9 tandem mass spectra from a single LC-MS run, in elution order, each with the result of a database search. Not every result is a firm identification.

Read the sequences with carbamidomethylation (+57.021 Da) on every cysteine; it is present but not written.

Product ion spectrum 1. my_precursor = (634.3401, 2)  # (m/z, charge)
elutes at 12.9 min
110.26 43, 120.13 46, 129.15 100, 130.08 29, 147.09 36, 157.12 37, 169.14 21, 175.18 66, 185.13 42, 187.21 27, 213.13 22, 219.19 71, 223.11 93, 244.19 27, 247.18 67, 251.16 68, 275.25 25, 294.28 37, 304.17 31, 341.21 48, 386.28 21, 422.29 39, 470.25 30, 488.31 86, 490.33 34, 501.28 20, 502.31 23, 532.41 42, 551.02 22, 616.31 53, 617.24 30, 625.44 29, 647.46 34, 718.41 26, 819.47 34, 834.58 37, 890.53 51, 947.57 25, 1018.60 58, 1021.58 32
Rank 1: VFMATAN(deam)GTVKK - 98%
Theoretical neutral mass: 1266.6642 Da; Intensity explained: 37%; Bonds covered: 8 of 11; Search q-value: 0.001
Peak labels: 147.09 is y_1 +K | 275.25 is y_2 +K | 532.41 is y_5 +GTV | 647.46 is y_6 +N(deam) | 718.41 is y_7 +A | 819.47 is y_8 +T | 890.53 is y_9 +A | 1021.58 is y_10 +M | 247.18 is b_2 +VF | 129.15 is y_1-H2O | 502.31 is y_10-H2O 2+ | 219.19 is a_2 | 625.44 is precursor-H2O 2+ | 120.13 is F immonium

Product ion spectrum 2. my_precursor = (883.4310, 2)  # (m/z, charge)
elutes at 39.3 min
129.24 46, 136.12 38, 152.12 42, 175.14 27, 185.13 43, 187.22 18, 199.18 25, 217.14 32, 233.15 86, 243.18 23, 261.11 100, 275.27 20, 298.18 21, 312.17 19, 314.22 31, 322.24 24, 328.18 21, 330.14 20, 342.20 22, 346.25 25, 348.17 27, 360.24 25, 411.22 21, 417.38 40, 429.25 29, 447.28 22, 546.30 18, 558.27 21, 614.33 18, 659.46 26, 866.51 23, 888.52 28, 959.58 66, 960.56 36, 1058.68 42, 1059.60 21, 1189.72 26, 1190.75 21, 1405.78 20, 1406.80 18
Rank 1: EMVSEMVANDLEAAKK isolated at M+1 - 99%
Theoretical neutral mass: 1763.8434 Da; Intensity explained: 63%; Bonds covered: 12 of 15; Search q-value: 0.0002
Peak labels: 275.27 is y_2 +KK | 346.25 is y_3 +A | 417.38 is y_4 +A | 546.30 is y_5 +E | 659.46 is y_6 +L | 888.52 is y_8 +ND | 959.58 is y_9 +A | 1058.68 is y_10 +V | 1189.72 is y_11 +M | 1405.78 is y_13 +SE | 261.11 is b_2 +EM | 360.24 is b_3 +V | 447.28 is b_4 +S | 129.24 is y_1-H2O | 243.18 is b_2-H2O | 342.20 is b_3-H2O | 429.25 is b_4-H2O | 558.27 is b_5-H2O | 233.15 is a_2 | 960.56 is y_9 isotope | 1059.60 is y_10 isotope | 1190.75 is y_11 isotope | 1406.80 is y_13 isotope

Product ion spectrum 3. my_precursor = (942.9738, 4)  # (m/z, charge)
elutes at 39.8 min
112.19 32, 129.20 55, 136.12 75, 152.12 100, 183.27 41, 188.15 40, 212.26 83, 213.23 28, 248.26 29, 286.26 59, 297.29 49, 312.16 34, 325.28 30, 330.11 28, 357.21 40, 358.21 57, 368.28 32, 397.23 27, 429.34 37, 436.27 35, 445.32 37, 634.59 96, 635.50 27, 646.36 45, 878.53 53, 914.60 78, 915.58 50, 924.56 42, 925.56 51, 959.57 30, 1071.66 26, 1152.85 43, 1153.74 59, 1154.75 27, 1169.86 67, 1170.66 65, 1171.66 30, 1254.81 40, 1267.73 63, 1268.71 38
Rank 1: GGPLADGIVITPSHNPPEDGGIKYNPPN(deam)GGPADTNVTK isolated at M+1 - 30%; else GGPLADGIVITPSHNPPEDGGIKYNPPNGGPADTNVTK isolated at M+2 - 25%; else another sequence or form - 45%
Peak labels, taking the likeliest candidate: 248.26 is y_2 +TK | 959.57 is y_10 | 634.59 is y_19 3+ | 1169.86 is y_23 2+ | 212.26 is b_3 +GGP | 325.28 is b_4 +L | 129.20 is y_1-H2O | 330.11 is y_3-NH3 | 925.56 is y_27 3+ or b_19-H2O 2+ | 136.12 is Y immonium

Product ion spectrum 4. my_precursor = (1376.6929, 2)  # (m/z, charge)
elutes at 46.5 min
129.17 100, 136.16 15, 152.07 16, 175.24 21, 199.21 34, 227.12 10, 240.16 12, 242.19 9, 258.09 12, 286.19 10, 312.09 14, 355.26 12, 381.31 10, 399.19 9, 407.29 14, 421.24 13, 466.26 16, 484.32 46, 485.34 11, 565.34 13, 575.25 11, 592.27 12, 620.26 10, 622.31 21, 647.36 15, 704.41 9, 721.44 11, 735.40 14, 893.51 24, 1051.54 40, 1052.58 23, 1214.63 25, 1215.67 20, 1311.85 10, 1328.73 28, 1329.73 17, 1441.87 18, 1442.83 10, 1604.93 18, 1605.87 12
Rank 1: LIKEYGNESIYLNYGTGTLGGTMTR isolated at M+1 - 95%
Theoretical neutral mass: 2750.3585 Da; Intensity explained: 67%; Bonds covered: 16 of 24; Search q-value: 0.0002
Peak labels: 175.24 is y_1 +R | 407.29 is y_3 +MT | 565.34 is y_5 +GT | 622.31 is y_6 +G | 735.40 is y_7 +L | 893.51 is y_9 +GT | 1051.54 is y_11 +GT | 1214.63 is y_12 +Y | 1328.73 is y_13 +N | 1441.87 is y_14 +L | 721.44 is y_14 2+ | 1604.93 is y_15 +Y | 227.12 is b_2 +LI | 355.26 is b_3 +K | 484.32 is b_4 +E | 647.36 is b_5 +Y | 704.41 is b_6 +G | 466.26 is b_4-H2O | 199.21 is a_2 | 136.16 is Y immonium | 485.34 is b_4 isotope | 1052.58 is y_11 isotope | 1215.67 is y_12 isotope | 1329.73 is y_13 isotope | 1442.83 is y_14 isotope | 1605.87 is y_15 isotope

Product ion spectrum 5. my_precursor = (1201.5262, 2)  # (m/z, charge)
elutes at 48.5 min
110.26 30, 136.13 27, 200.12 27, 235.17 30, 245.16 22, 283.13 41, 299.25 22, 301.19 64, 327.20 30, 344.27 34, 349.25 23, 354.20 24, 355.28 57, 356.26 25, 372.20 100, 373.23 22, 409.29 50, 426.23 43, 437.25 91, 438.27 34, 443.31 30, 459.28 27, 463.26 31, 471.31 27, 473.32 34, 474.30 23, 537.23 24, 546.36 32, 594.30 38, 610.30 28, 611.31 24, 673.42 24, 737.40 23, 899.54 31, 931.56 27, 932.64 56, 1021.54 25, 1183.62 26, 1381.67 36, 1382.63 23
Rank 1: N(deam)GQAVGTNTIGSSEACM(ox)LGGMAMK - 80%; else another sequence or form - 20%
Peak labels: 349.25 is y_3 +AMK | 537.23 is y_5 +GM | 594.30 is y_6 +G | 301.19 is b_3 +N(deam)GQ | 372.20 is b_4 +A | 471.31 is b_5 +V | 463.26 is y_4-NH3 | 283.13 is b_3-H2O | 354.20 is b_4-H2O | 355.28 is b_4-NH3 | 344.27 is a_4 | 443.31 is a_5 | 373.23 is b_4 isotope

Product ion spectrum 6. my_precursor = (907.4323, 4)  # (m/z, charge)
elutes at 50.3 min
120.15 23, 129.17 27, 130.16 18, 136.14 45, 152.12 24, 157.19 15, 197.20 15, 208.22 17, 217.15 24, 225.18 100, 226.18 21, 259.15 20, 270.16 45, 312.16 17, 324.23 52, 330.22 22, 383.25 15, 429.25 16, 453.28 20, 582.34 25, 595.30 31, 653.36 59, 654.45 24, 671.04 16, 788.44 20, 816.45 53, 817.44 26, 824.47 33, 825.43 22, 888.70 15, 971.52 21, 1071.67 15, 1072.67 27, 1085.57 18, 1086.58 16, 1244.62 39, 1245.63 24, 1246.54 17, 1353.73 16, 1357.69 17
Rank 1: SHVEEAYPGDILGLHNHGTIQIGDTFTQGEMMK isolated at M+1 - 65%; else SHVEEAYPGDILGLHN(deam)HGTIQIGDTFTQGEMMK - 15%; else another sequence or form - 20%
Peak labels, taking the likeliest candidate: 595.30 is y_5 | 824.47 is y_7 +TQ | 971.52 is y_8 +F | 1072.67 is y_9 +T | 1244.62 is y_11 +GD | 1357.69 is y_12 +I | 225.18 is b_2 +SH | 324.23 is b_3 +V | 453.28 is b_4 +E | 582.34 is b_5 +E | 653.36 is b_6 +A | 816.45 is b_7 +Y | 1085.57 is b_10 +PGD | 129.17 is y_1-H2O | 197.20 is a_2 | 788.44 is a_7 | 120.15 is F immonium | 136.14 is Y immonium | 654.45 is b_6 isotope | 817.44 is b_7 isotope | 825.43 is y_7 isotope | 1245.63 is y_11 isotope

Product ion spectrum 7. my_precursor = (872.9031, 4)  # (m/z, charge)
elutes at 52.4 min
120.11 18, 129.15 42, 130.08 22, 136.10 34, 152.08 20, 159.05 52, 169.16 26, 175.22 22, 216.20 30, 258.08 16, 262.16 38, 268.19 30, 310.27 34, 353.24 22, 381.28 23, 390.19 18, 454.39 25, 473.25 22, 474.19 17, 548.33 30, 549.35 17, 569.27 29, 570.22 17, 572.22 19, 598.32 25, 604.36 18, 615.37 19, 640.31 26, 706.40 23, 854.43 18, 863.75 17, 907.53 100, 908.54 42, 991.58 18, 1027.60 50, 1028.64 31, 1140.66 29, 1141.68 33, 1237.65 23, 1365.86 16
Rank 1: SQGN(deam)MAVTYKPLSDSDWQELGASDPGLASGDYK - 30%; else SQGNMAVTYKPLSDSDWQELGASDPGLASGDYK isolated at M+1 - 25%; else another sequence or form - 45%
Peak labels, taking the likeliest candidate: 310.27 is y_2 +YK | 569.27 is y_5 +SGD | 640.31 is y_6 +A | 907.53 is y_9 +PGL | 454.39 is y_9 2+ | 1237.65 is y_13 | 216.20 is b_2 +SQ | 129.15 is y_1-H2O | 572.22 is b_6-H2O | 136.10 is Y immonium | 159.05 is W immonium | 908.54 is y_9 isotope

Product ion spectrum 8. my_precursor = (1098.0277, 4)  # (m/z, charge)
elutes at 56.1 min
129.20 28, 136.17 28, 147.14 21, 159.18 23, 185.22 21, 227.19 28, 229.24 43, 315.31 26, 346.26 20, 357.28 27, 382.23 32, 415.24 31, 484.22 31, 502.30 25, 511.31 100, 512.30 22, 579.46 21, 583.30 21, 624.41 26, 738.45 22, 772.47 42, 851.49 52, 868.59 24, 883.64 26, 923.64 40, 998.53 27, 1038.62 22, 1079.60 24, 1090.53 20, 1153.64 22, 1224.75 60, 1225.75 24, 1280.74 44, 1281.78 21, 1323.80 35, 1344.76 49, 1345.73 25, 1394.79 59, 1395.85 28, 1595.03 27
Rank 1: VLGTGEKPAWHFTPDVTAGFTPEPSPFEQM(ox)SQEELNAQAK isolated at M+1 - 55%; else another sequence or form - 45%
Peak labels: 147.14 is y_1 +K | 346.26 is y_3 +QA | 883.64 is y_15 2+ | 1323.80 is b_12 | 868.59 is b_16 2+ | 738.45 is b_21 3+ | 129.20 is y_1-H2O | 185.22 is a_2 | 159.18 is W immonium

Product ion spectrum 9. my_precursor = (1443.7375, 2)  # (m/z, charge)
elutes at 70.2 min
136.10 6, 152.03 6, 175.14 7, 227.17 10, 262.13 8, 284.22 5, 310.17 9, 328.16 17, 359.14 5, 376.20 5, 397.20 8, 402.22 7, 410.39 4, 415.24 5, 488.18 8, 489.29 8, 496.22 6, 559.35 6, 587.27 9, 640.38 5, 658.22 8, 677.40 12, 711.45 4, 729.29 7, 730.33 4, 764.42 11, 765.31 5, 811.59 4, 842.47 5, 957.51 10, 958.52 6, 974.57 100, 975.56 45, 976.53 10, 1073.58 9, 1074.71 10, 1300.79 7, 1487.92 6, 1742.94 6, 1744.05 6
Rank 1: LTSPETCVAAIGQAGENLVPLSGMLNSR isolated at M+1 - 90%
Theoretical neutral mass: 2884.4423 Da; Intensity explained: 60%; Bonds covered: 10 of 27; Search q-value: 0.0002
Peak labels: 175.14 is y_1 +R | 262.13 is y_2 +S | 376.20 is y_3 +N | 489.29 is y_4 +L | 677.40 is y_6 +GM | 764.42 is y_7 +S | 974.57 is y_9 +PL | 1073.58 is y_10 +V | 1300.79 is y_12 +NL | 1742.94 is y_17 | 359.14 is y_3-NH3 | 957.51 is y_9-NH3 | 284.22 is b_3-H2O | 765.31 is y_7 isotope | 958.52 is y_9-NH3 isotope | 975.56 is y_9 isotope | 1744.05 is y_17 isotope

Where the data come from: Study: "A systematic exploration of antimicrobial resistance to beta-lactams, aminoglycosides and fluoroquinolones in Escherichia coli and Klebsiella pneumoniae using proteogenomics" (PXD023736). Source organism: Escherichia coli. Sample conditions: material: cell pellet; medium: Mueller-Hinton II broth; time: overnight culture. The enzyme used for digestion was trypsin. Mass spectrometer: Orbitrap Fusion Lumos. Fragmentation method: HCD. Fragment masses are of low resolution, good to about 0.5 m/z.